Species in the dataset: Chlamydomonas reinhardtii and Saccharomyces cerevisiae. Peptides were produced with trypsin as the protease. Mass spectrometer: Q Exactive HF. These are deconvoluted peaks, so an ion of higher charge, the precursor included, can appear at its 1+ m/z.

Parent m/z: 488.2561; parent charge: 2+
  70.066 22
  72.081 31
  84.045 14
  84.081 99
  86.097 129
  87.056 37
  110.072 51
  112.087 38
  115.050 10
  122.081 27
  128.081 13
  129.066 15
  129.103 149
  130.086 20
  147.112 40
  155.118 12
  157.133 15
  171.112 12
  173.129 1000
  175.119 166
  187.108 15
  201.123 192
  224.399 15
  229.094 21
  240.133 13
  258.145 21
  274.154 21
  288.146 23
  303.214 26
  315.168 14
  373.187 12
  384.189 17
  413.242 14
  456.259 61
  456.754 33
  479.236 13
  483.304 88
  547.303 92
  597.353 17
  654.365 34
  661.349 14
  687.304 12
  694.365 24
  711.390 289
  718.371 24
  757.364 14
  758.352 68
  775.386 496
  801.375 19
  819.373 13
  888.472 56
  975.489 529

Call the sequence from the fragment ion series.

The 2+ precursor at m/z 488.2561 corresponds to a neutral mass of 974.498 Da.

y-ion ladder, read starting at the C-terminus, from H2O plus a proton (19.018):
y1 175.119: +156.101 = R
y2 303.214: +128.095 = K
y4 547.303: +244.089 = a gap that fits D + E, or M(+15.99) + P (order open)
y5 661.349: +114.046 = N
y6 718.371: +57.022 = G
y7 775.386: +57.015 = G
y8 888.472: +113.086 = L/I
MH+ - last y ion: 87.03 = S

b series (read from the N-terminus; start 1.007, a proton):
b2 201.123: +200.116 = a gap that fits L/I + S, or T + V (order open)
b3 258.145: +57.022 = G
b4 315.168: +57.023 = G

What the steps support is SLGGN<244.089>KR; they leave the rest open. Any L could be I.

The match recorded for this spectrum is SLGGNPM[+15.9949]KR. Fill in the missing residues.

244.089 Da is PM[+15.9949], whose residues add up to 244.088.
The whole peptide comes to 974.497 Da, against 974.498 measured.

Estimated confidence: very high, 99%
Marked peaks:
* 175.119 = y1
* 303.214 = y2
* 547.303 = y4
* 274.154 = y4^2+
* 661.349 = y5
* 718.371 = y6
* 775.386 = y7
* 888.472 = y8
* 201.123 = b2
* 258.145 = b3
* 315.168 = b4
* 483.304 = y4-CH4SO
* 654.365 = y6-CH4SO
* 711.390 = y7-CH4SO
* 758.352 = y7-NH3
* 240.133 = b3-H2O
* 173.129 = a2
* 456.259 = parent-CH4SO^2+
* 115.050 = int. GG
* 171.112 = int. LG
* 229.094 = int. GGN
* 70.066 = P immonium
* 84.081 = K-NH3 immonium
* 86.097 = L/I immonium
* 87.056 = N immonium
* 112.087 = R-NH3 immonium